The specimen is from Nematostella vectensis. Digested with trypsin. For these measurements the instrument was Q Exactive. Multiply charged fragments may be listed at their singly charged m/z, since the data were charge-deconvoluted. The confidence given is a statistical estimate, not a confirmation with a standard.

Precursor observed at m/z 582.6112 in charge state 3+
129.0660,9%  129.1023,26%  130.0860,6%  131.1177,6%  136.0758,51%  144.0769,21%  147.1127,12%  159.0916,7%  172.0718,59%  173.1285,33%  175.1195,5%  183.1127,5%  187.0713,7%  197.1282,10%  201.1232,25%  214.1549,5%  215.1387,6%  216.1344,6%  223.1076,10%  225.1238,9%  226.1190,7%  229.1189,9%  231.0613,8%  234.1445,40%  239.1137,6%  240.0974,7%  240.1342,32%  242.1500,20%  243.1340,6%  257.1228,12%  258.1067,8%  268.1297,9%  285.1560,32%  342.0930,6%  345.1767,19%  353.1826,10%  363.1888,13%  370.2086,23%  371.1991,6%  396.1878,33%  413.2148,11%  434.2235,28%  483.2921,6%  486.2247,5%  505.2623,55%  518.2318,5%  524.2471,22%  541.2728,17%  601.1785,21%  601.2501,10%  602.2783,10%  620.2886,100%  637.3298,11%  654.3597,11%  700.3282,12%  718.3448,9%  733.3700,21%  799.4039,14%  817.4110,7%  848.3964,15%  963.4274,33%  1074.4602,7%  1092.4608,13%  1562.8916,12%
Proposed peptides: {"(carb)-QLQQLEDDLDAAESK": 0.80}
Identified fragments:
129.1023 y1-18
130.0860 y1-17
144.0769 a1
147.1127 y1
172.0718 b1
187.0713 internal DA
201.1232 internal DL-28
214.1549 internal LQ-28
215.1387 internal LE-28
216.1344 y2-18
225.1238 internal LE-18
229.1189 internal DL
231.0613 internal DD
234.1445 y2
242.1500 internal LQ
243.1340 internal LE
257.1228 internal QQ
258.1067 internal DAA
268.1297 b2-17
285.1560 b2
345.1767 y3-18
363.1888 y3
370.2086 internal LQQ
396.1878 b3-17
413.2148 b3
434.2235 y4
483.2921 internal LQQL
505.2623 y5
524.2471 b4-17
541.2728 b4
602.2783 y6-18
620.2886 y6
637.3298 b5-17
654.3597 b5
733.3700 y7
848.3964 y8
963.4274 y9
1074.4602 y10-18
1092.4608 y10